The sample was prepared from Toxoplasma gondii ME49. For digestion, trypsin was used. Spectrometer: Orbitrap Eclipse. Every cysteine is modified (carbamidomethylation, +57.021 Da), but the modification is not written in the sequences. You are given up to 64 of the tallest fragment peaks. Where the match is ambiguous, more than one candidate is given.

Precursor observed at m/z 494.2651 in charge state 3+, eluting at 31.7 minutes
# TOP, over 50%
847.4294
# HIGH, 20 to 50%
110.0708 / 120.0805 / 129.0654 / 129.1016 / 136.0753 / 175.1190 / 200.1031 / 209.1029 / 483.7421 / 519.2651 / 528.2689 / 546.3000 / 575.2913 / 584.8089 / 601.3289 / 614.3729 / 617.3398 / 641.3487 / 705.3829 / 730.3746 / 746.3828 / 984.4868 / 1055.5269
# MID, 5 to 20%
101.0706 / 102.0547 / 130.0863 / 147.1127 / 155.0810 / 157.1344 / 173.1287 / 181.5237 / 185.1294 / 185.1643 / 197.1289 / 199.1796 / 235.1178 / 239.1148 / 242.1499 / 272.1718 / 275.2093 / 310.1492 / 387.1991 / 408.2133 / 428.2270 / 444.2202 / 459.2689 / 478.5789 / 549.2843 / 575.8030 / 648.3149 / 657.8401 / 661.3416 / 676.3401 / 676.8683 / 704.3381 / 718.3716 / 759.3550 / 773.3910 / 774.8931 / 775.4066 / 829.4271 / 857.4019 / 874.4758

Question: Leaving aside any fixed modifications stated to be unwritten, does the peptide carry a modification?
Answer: None.

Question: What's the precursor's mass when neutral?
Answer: Multiplying (m/z − 1.00728) by 3 gives a neutral mass of 1479.773 Da.

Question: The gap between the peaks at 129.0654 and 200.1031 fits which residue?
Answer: Gap of 71.0377 observed, consistent with residue mass 71.0371 for alanine (A).

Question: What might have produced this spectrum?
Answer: AGALLAHTEASGNLR - 99%

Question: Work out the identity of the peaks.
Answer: 101.0706 [a2], 102.0547 [Imm-E], 110.0708 [Imm-H], 129.0654 [b2], 157.1344 [internal-AL-CO], 175.1190 [y1], 185.1294 [internal-AL], 200.1031 [b3], 209.1029 [internal-AH], 239.1148 [internal-HT], 242.1499 [internal-GAL], 310.1492 [internal-AHT], 459.2689 [y4], 483.7421 [y9-H2O 2+], 519.2651 [y10-H2O 2+], 528.2689 [y10 2+], 546.3000 [y5], 575.8030 [y11-H2O 2+], 584.8089 [y11 2+], 617.3398 [y6], 641.3487 [y12 2+], 676.8683 [y13 2+], 705.3829 [y14 2+], 746.3828 [y7], 829.4271 [y8-H2O], 847.4294 [y8], 984.4868 [y9], 1055.5269 [y10]

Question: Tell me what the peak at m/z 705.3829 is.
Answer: Ion y14 2+ is the peak at m/z 705.3829: the last 14 residues (GALLAHTEASGNLR), charge 2+.

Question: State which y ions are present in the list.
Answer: y1, y4, y5, y6, y7, y8, y9, y10, y11, y12, y13 and y14.

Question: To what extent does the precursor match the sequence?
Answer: The calculated m/z is 494.2671, so the error is -4.0 ppm.

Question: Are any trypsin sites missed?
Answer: None were missed.